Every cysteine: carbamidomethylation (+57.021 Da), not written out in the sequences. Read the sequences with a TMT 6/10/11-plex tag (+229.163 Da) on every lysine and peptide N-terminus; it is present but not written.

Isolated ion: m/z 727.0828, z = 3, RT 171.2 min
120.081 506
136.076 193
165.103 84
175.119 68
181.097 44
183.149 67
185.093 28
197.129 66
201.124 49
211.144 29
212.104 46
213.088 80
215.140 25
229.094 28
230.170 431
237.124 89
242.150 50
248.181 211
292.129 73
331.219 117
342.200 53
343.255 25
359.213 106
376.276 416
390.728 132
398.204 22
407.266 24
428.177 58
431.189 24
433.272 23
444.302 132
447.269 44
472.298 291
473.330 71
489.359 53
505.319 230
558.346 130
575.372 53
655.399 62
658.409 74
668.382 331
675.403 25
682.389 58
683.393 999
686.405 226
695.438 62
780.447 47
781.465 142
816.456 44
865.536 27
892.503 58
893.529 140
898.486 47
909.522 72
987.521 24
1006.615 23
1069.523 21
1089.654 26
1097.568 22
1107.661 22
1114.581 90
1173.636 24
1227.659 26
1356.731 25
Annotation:
136.076: Y immonium
183.149: int. LP-CO
197.129: int. LT-H2O
211.144: int. LP
212.104: int. PN
215.140: int. LT
230.170: tag ion
242.150: int. QL
292.129: int. YQ
331.219: a1
359.213: b1
376.276: y1
444.302: a2
472.298: b2
505.319: y2
655.399: a4
668.382: y3
683.393: b4
780.447: b5
781.465: y4
865.536: a6
892.503: y5-NH3
893.529: b6
909.522: y5
1006.615: b7
1089.654: b8-H2O
1107.661: b8
1173.636: y7
Peptide candidates:
1. ELPNPLLTYQLYEK	high, 99%
Formula: C97[13C]8H165N19[15N]2O28 | Calculated mass: 2178.2342 Da | Precursor mass error: -3.5 ppm | Matched intensity: 62% | Bonds covered: 12 of 13 | Protein match: Rho GTPase-activating protein 32 (ARHGAP32, A7KAX9) | Location: 452-465 | Neutral mass: 2178.227 Da | Order taken from the database: P3-N4

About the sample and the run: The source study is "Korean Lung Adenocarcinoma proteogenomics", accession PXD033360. The material is from Homo sapiens. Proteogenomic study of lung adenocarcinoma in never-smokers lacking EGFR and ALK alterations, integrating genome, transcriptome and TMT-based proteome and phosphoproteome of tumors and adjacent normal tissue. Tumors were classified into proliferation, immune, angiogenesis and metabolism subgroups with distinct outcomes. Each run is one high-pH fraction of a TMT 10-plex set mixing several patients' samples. The sample: material: lung tissue; clinical group: never-smoker lung adenocarcinoma without EGFR or ALK alteration; extract: tryptic peptides, high-pH reversed-phase fraction, global proteome; fraction: 11. The digest was prepared with trypsin. Spectra were acquired by HCD fragmentation; the instrument was Q Exactive.